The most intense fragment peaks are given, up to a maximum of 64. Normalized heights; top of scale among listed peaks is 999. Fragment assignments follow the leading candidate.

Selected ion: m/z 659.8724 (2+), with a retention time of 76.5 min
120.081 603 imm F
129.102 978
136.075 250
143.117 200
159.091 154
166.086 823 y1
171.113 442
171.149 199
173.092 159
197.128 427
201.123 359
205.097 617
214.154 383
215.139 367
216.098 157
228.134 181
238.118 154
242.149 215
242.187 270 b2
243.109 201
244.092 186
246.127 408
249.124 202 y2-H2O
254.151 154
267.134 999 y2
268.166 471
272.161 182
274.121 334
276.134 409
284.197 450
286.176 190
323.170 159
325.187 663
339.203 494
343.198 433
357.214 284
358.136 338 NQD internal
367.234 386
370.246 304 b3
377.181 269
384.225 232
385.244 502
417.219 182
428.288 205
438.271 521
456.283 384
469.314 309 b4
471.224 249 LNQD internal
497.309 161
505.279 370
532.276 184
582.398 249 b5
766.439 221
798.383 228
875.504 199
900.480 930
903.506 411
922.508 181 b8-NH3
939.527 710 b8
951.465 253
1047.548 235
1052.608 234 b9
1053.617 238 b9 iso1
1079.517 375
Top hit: IKQVLNQDLTF
Estimated probability: 99%
Alternatives: n/a
Chemical formula: C60H99N15O18 | Calculated monoisotopic mass: 1317.7293 Da | Precursor error: +0.8 ppm | Bonds covered: 7 of 10 | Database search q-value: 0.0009 | Species: Homo sapiens | Neutral mass: 1317.730 Da

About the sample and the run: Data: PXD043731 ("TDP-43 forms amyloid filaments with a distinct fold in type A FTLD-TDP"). Sample source (organism): Homo sapiens. Digestion enzyme: chymotrypsin. The mass spectrometer used was Orbitrap Eclipse, with HCD as the fragmentation method.